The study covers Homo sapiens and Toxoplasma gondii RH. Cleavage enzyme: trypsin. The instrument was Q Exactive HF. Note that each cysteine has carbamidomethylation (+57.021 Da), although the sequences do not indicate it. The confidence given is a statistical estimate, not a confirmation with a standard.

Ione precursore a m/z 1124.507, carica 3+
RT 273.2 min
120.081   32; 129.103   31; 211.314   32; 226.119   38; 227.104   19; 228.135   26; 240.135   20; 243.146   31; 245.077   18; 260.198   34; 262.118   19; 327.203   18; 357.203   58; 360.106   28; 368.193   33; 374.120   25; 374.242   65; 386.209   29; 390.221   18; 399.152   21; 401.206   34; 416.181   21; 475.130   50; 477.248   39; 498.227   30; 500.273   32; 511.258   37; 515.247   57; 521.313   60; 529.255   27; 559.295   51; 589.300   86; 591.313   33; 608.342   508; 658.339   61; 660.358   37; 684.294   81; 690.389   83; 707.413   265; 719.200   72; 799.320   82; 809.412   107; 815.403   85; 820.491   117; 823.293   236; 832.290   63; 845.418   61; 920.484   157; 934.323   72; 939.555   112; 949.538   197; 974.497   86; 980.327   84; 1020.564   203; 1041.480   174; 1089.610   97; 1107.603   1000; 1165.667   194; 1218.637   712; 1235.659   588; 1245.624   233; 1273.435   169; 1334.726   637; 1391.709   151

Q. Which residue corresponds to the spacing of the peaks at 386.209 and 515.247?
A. It works out to 129.038, which fits glutamate (E) (residue mass 129.043).

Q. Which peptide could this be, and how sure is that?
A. QKEEADDEDDDEEDFGGLVQSAEIVSFNKL
Assignment confidence: secure

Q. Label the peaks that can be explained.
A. immonium F 120.081 | internal-VQ 228.135 | b2-NH3 240.135 | internal-NK 243.146 | internal-DE 245.077 | y2 260.198 | internal-FN 262.118 | internal-GGLV 327.203 | internal-DDE 360.106 | b3-H2O 368.193 | internal-DEE 374.120 | y3 374.242 | b3 386.209 | internal-SAEI 401.206 | internal-QSAE 416.181 | internal-DDED 475.130 | internal-SFNK 477.248 | b4-NH3 498.227 | b4 515.247 | y4 521.313 | y5-NH3 591.313 | y5 608.342 | b6-NH3 684.294 | y6-NH3 690.389 | y6 707.413 | b7-NH3 799.320 | y7 820.491 | b14-H2O++ 823.293 | b14++ 832.290 | b16++ 934.323 | y8 949.538 | y9 1020.564 | y10-H2O 1089.610 | y10 1107.603 | y11-NH3 1218.637 | y11 1235.659 | b11-NH3 1273.435 | y12 1334.726

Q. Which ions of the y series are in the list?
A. y2, y3, y4, y5, y6, y7, y8, y9, y10, y11 and y12.

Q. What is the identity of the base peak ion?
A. Ion y10 is the peak at m/z 1107.603: the last 10 residues (SAEIVSFNKL), charge 1+.